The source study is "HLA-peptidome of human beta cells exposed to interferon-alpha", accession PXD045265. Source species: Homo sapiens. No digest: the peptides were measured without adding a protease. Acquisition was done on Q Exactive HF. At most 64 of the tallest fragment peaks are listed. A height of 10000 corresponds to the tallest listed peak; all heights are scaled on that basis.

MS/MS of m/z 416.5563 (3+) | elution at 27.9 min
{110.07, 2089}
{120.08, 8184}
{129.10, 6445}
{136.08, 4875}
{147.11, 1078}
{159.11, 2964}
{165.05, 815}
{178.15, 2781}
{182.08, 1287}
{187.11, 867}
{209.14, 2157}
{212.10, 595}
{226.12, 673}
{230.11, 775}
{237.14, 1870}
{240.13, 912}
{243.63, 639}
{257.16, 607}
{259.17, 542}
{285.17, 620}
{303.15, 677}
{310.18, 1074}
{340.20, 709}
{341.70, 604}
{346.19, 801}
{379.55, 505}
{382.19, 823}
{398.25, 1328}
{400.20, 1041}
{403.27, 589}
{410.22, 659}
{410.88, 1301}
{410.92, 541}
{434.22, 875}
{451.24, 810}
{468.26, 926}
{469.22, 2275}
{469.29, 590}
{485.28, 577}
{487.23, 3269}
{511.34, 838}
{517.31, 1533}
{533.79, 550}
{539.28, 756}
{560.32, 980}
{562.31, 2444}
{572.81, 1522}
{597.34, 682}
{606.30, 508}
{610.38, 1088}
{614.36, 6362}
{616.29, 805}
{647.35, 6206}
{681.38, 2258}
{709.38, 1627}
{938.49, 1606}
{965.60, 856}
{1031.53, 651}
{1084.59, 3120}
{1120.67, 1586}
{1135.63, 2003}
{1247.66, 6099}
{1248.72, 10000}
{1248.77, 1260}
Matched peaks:
mz,ion
120.08,Imm-F
1247.66,precursor
136.08,Imm-Y
1084.59,y8
562.31,b4
681.38,a5
709.38,b5
938.49,b7
410.88,precursor-NH3 3+
182.08,y1
310.18,y2
434.22,b3
346.19,b5-H2O 2+
539.28,y4
303.15,b2-NH3
533.79,b8 2+
First choice: YRNKFTQKY
ID confidence: 99%
Elemental formula: C58H86N16O15; Calculated mass: 1246.6459 Da; Precursor mass error: +1.0 ppm; Share of listed intensity explained: 32%; Precursor neutral mass: 1246.647 Da; Order taken from the database: R2-N3, T6-Q7